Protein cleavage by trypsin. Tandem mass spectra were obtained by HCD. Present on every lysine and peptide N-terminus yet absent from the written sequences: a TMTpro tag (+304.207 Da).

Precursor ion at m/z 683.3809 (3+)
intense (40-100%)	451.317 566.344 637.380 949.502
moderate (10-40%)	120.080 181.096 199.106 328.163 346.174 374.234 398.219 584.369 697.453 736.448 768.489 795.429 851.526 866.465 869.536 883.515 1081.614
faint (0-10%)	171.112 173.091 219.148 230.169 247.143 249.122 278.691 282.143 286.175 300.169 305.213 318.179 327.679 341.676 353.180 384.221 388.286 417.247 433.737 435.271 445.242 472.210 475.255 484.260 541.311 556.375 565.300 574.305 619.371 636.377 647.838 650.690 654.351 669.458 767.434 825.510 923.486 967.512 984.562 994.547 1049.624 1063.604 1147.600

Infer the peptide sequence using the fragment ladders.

Neutral precursor mass: 2047.121 Da, from m/z 683.3809 at charge 3+.

y ions read from the C-terminal end; the starting point is water plus a proton (19.018):
y1 451.317: +432.299 = K(+304.21)
y2 566.344: +115.027 = D
y3 637.380: +71.036 = A
y4 736.448: +99.068 = V
y5 883.515: +147.067 = F
y6 984.562: +101.047 = T
y7 1081.614: +97.052 = P
Difference between MH+ and the last y ion: 966.51 = a gap of unknown composition

The b series is read from the N-terminus and starts from a proton (1.007):
b1 472.210: +471.203 = S(+79.97) with the terminal +304.21
b ion 795.429: +323.219 = a gap of unknown composition
b ion 866.465: +71.036 = A
b ion 967.512: +101.047 = T

Combined: S(ph)<323.219>ATPTFVADK. These steps give only the mass of each gap.

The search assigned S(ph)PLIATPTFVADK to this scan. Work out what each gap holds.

323.219: PLI, 323.221 by calculation
The peptide's calculated mass is 2047.125 Da.

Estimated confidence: 99%
Fragment annotation: 451.32 is y1; 566.34 is y2; 637.38 is y3; 736.45 is y4; 883.52 is y5; 984.56 is y6; 1081.61 is y7; 541.31 is y7^2; 472.21 is b1; 795.43 is b4; 866.47 is b5; 967.51 is b6; 619.37 is y3-18; 1063.60 is y7-18; 584.37 is b3-98; 697.45 is b4-98; 768.49 is b5-98; 869.54 is b6-98; 949.50 is b6-18; 1147.60 is b8-18; 654.35 is a3; 767.43 is a4; 171.11 is internal VA; 173.09 is internal AT; 181.10 is internal TP-18; 199.11 is internal TP; 219.15 is internal FV-28; 247.14 is internal FV; 249.12 is internal TF; 286.18 is internal IAT; 318.18 is internal FVA; 328.16 is internal PTF-18; 346.17 is internal PTF; 445.24 is internal PTFV; 120.08 is imm. F; 305.21 is intact tag